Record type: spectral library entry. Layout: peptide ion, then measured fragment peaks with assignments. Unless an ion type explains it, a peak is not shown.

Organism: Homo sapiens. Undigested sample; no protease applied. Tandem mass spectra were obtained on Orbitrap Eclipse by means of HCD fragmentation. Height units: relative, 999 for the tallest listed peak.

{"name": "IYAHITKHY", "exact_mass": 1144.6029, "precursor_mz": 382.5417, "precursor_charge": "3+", "ms2": [[110.071, 999, "immonium H"], [136.076, 875, "immonium Y"], [182.081, 89, "y1"], [249.160, 146, "a2"], [301.130, 87, "y2-H2O"], [319.140, 666, "y2"], [322.188, 81, "internal AHI"], [343.235, 34, "internal ITK"], [349.199, 79, "internal TKH-H2O"], [352.199, 46, "internal HIT"], [367.209, 28, "internal TKH"], [372.167, 448, "internal YAH"], [390.712, 38, "y6-H2O++"], [399.717, 375, "y6++"], [435.236, 204, "y7++"], [447.236, 49, "y3"], [457.255, 36, "a4"], [473.762, 67, "b8-H2O++"], [480.294, 122, "internal HITK"], [485.252, 88, "b4"], [516.768, 69, "y8++"], [548.284, 194, "y4"], [661.368, 203, "y5"], [798.426, 75, "y6"], [869.464, 26, "y7"], [870.470, 27, "y7 13C"]]}
Conf.: 0.99

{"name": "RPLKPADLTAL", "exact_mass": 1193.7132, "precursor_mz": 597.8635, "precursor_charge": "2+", "ms2": [[132.102, 314, "y1"], [203.139, 434, "y2"], [254.162, 235, "b2"], [284.125, 411, "internal PAD"], [304.188, 163, "y3"], [332.220, 143, "b6++"], [367.246, 228, "b3"], [380.728, 304, "b7-H2O++"], [389.734, 550, "b7++"], [437.271, 156, "b8-H2O++"], [446.276, 491, "b8++"], [487.795, 860, "b9-H2O++"], [495.342, 615, "b4"], [496.800, 664, "b9++"], [523.314, 761, "b10-H2O++"], [532.319, 999, "b10++"], [588.861, 236, "precursor-H2O++"], [663.433, 312, "b6"], [700.389, 163, "y7"], [760.449, 190, "b7-H2O"], [778.460, 948, "b7"], [891.545, 395, "b8"], [992.594, 222, "b9"]]}
Conf.: 0.99

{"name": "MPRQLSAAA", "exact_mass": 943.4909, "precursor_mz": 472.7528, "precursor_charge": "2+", "ms2": [[104.053, 325, "immonium M"], [143.082, 131, "y2-H2O"], [161.092, 522, "y2"], [230.114, 74, "internal SAA"], [313.677, 57, "b5++"], [348.187, 281, "b6-H2O++"], [357.193, 193, "b6++"], [382.221, 41, "internal PRQ"], [383.707, 55, "b7-H2O++"], [385.203, 62, "b3"], [392.712, 89, "b7++"], [414.232, 54, "y5-H2O"], [495.304, 48, "internal PRQL"], [513.262, 134, "b4"], [582.337, 145, "internal PRQLS"], [598.350, 111, "a5"], [626.345, 163, "b5"], [653.374, 310, "internal PRQLSA"], [685.381, 68, "a6"], [695.366, 218, "b6-H2O"], [713.377, 440, "b6"], [716.405, 53, "y7"], [756.419, 608, "a7"], [766.401, 66, "b7-H2O"], [784.414, 999, "b7"], [813.458, 266, "y8"], [827.456, 142, "a8"], [855.450, 172, "b8"]]}
Conf.: 0.99

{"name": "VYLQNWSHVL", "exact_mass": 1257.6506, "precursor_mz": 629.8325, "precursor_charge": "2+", "ms2": [[110.071, 621, "immonium H"], [136.076, 999, "immonium Y"], [225.098, 148, "internal SH"], [235.144, 931, "a2"], [237.135, 94, "internal HV"], [242.150, 123, "internal LQ"], [249.160, 94, "internal YL-CO"], [263.139, 575, "b2"], [277.155, 52, "internal YL"], [301.130, 45, "internal NW"], [324.167, 82, "internal SHV"], [368.230, 171, "y3"], [376.224, 66, "b3"], [455.263, 167, "y4"], [525.221, 81, "internal NWSH"], [641.342, 99, "y5"], [755.385, 241, "y6"], [865.432, 203, "y7-H2O"], [866.422, 217, "y7-NH3"], [883.444, 158, "y7"], [996.527, 320, "y8"]]}
Conf.: 0.99

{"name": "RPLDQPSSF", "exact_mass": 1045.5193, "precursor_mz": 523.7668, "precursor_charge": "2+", "ms2": [[101.071, 43, "immonium Q"], [120.081, 299, "immonium F"], [157.097, 207, "internal PS-CO"], [166.086, 455, "y1"], [167.082, 72, "internal PS-H2O"], [185.092, 150, "internal PS"], [201.124, 53, "internal LD-CO"], [226.119, 33, "internal QP"], [229.118, 22, "internal LD"], [235.108, 91, "y2-H2O"], [244.093, 24, "internal DQ"], [253.119, 376, "y2"], [254.114, 70, "internal PSS-H2O"], [254.162, 58, "b2"], [272.124, 33, "internal PSS"], [297.156, 37, "b5-NH3++"], [305.670, 62, "b5++"], [340.150, 24, "y3"], [354.195, 27, "b6++"], [367.246, 67, "b3"], [388.707, 65, "b7-H2O++"], [397.711, 27, "b7++"], [432.224, 55, "b8-H2O++"], [437.204, 118, "y4"], [464.261, 21, "b4-H2O"], [465.245, 26, "b4-NH3"], [482.273, 548, "b4"], [582.337, 72, "a5"], [592.319, 29, "b5-H2O"], [593.306, 59, "b5-NH3"], [610.331, 999, "b5"], [766.421, 178, "a7"], [776.405, 117, "b7-H2O"], [794.416, 319, "b7"], [853.453, 113, "a8"], [863.438, 74, "b8-H2O"], [881.447, 194, "b8"]]}
Conf.: 0.99

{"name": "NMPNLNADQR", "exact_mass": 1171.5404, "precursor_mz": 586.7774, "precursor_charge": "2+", "ms2": [[104.053, 29, "immonium M"], [175.119, 40, "y1"], [184.108, 36, "internal PN-CO"], [186.087, 12, "internal NA"], [187.072, 13, "internal AD"], [200.139, 38, "internal NL-CO"], [212.103, 224, "internal PN"], [218.096, 333, "a2"], [228.135, 18, "internal NL"], [229.064, 30, "b2-NH3"], [246.091, 63, "b2"], [286.151, 22, "y2-NH3"], [303.178, 454, "y2"], [325.188, 87, "internal PNL"], [343.144, 12, "b3"], [418.205, 37, "y3"], [439.230, 31, "internal PNLN"], [455.230, 13, "y8-H2O++"], [455.724, 95, "y8-NH3++"], [464.237, 450, "y8++"], [472.211, 12, "y4-NH3"], [489.243, 84, "y4"], [510.267, 19, "internal PNLNA"], [603.286, 213, "y5"], [625.295, 79, "internal PNLNAD"], [716.369, 217, "y6"], [813.388, 37, "y7-NH3"], [830.412, 213, "y7"], [910.440, 62, "y8-NH3"], [927.465, 999, "y8"]]}
Conf.: 0.99